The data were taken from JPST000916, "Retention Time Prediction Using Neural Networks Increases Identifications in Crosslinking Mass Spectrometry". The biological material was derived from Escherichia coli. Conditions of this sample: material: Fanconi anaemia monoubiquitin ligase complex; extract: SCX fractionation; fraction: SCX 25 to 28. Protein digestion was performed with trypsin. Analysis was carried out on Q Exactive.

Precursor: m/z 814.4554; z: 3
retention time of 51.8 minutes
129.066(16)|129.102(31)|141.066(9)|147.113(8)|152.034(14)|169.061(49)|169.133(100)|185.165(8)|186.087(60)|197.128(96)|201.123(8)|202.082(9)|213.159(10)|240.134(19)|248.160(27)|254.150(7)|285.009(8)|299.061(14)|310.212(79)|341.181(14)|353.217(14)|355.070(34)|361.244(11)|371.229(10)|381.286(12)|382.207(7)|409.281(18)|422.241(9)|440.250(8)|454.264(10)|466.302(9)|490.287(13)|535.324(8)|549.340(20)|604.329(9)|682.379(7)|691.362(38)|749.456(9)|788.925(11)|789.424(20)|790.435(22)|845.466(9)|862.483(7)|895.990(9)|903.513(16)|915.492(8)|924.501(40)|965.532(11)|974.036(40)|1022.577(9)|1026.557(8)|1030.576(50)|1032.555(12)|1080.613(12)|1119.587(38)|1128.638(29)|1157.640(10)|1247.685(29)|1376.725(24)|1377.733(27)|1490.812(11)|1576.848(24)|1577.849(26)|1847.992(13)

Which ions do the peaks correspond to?
147.113 y1, 248.160 y2, 361.244 y3, 490.287 y4, 604.329 y5, 691.362 y6, 790.435 y7, 903.513 y8, 1032.555 y9, 1119.587 y10, 1247.685 y11, 1376.725 y12, 1576.848 y14, 788.925 y14^2, 845.466 y15^2, 895.990 y16^2, 1847.992 y17, 924.501 y17^2, 974.036 y18^2, 1030.576 y19^2, 1128.638 y21^2, 186.087 b2, 382.207 b4, 129.102 y1-H2O, 915.492 y17-H2O^2, 169.061 b2-NH3, 169.133 internal-PV-CO, 185.165 internal-VL-CO, 197.128 internal-PV, 201.123 internal-IS, 202.082 internal-SN, 213.159 internal-VL, 310.212 internal-PVL, 353.217 internal-IEK-H2O, 371.229 internal-IEK, 409.281 internal-PVLV, 466.302 internal-PVLVG, 789.424 y14^2 M+1, 1377.733 y12 M+1, 1577.849 y14 M+1

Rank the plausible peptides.
GQPVLVGTISIEKSELVSNELTK
ID confidence: confident, 99%

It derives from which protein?
Protein translocase subunit SecA (secA, Q8X996), residues 449 to 471.

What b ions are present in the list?
b2 and b4.